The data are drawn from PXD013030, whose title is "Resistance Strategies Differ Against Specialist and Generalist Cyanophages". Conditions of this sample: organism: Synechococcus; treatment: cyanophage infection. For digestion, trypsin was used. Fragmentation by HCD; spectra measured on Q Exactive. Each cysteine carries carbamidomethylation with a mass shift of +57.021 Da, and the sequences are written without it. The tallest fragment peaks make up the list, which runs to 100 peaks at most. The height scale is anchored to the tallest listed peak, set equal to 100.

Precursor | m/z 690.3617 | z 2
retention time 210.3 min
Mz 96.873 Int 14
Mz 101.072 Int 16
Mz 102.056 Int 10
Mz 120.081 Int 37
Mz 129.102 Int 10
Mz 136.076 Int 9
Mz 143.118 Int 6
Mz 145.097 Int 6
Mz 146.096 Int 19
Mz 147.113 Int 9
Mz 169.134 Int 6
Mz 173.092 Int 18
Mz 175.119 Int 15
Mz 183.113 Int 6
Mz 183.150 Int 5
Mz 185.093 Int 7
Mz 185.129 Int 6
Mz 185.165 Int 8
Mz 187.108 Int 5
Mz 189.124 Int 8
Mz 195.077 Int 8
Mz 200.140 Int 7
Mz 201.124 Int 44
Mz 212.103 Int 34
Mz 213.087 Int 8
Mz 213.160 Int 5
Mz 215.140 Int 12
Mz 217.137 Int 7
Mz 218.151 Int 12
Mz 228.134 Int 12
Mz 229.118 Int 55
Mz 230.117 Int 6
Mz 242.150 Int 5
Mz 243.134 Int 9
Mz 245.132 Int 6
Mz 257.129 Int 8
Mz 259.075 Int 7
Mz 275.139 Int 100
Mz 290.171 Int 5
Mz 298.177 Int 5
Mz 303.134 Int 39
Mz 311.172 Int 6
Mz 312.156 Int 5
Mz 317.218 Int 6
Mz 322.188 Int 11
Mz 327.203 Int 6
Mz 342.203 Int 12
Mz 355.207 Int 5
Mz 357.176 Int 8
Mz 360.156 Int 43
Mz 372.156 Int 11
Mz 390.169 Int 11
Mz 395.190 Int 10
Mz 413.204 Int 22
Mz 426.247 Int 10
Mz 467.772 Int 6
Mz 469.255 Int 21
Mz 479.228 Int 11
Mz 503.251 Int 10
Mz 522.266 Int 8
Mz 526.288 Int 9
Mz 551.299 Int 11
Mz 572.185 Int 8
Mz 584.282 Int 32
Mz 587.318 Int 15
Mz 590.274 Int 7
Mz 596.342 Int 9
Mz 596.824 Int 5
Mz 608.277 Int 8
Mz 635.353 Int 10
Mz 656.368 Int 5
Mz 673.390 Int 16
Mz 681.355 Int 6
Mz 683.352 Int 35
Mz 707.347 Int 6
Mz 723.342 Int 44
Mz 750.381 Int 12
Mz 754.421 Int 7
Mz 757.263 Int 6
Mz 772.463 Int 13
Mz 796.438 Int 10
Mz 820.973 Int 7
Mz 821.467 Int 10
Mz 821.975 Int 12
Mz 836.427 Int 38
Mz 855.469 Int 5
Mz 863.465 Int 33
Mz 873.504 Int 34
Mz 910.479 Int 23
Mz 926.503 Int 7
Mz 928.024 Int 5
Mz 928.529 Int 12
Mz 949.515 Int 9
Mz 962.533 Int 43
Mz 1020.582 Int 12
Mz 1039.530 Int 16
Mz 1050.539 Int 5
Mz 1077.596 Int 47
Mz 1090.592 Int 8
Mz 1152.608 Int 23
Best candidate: [Delta:H(2)C(2)]-EFGFTVENLVAK, 0.90
Modified residues: an acetaldehyde adduct on the N-terminus; Theoretical neutral mass: 1378.7133 Da; Explained intensity: 33%; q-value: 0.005; Order not shown by the fragments: E1-F2, E7-L9
What each peak is:
| m/z | ion |
|---|---|
| 102.056 | immonium E |
| 120.081 | immonium F |
| 129.102 | y1-18 |
| 147.113 | y1 |
| 200.140 | y2-18 |
| 201.124 | y2-17 |
| 218.151 | y2 |
| 275.139 | a2 |
| 303.134 | b2 |
| 317.218 | y3 |
| 327.203 | int(NLV) |
| 357.176 | int(ENL) |
| 360.156 | b3 |
| 608.277 | b5 |
| 656.368 | y6-17 |
| 673.390 | y6 |
| 681.355 | p-18^2+ |
| 707.347 | b6 |
| 772.463 | y7 |
| 873.504 | y8 |
| 1020.582 | y9 |
| 1077.596 | y10 |